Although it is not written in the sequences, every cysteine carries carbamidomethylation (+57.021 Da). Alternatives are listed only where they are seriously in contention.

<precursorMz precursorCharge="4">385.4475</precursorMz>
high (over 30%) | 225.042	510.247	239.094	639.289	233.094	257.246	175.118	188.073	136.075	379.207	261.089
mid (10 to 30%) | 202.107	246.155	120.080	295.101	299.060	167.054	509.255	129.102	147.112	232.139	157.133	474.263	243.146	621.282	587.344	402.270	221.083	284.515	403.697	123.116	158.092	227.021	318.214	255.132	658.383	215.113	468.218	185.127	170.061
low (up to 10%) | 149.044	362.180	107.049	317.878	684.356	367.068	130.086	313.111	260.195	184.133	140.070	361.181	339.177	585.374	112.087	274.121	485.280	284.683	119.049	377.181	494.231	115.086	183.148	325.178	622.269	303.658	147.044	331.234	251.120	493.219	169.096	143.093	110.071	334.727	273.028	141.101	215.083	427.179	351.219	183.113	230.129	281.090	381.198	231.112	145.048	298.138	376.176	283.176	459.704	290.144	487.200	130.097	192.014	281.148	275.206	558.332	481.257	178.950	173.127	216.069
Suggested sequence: RSHQPAEEAMAALK
Confidence in the match: 90%
Modified residues: none; Share of listed intensity explained: 12%; Organism: Nitrospira moscoviensis; Precursor neutral mass: 1537.761 Da; Order not shown by the fragments: R1-H3, A9-M10
Fragment matches: 110.071 = immonium H, 112.087 = immonium R-NH3, 129.102 = y1-H2O, 130.086 = y1-NH3, 147.112 = y1, 255.132 = b4(2+), 260.195 = y2, 303.658 = b5(2+), 331.234 = y3, 339.177 = b6(2+), 381.198 = b3, 402.270 = y4, 403.697 = b7(2+), 459.704 = b8-NH3(2+), 468.218 = b8(2+), 481.257 = a4, 509.255 = b4

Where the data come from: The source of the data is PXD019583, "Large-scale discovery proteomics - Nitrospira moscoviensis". The material is from Nitrospira moscoviensis. Sample conditions: run type: fraction series; strain: M-1; genome: NZ_CP011801.1; material: cells; medium: NOB mineral salts medium with nitrite; setting: membrane bioreactor, steady state; extract: soluble protein fraction, high pH reversed-phase fractionated; fraction: high pH fraction 3. Enzymatic digestion was performed using trypsin. Spectra from Q Exactive.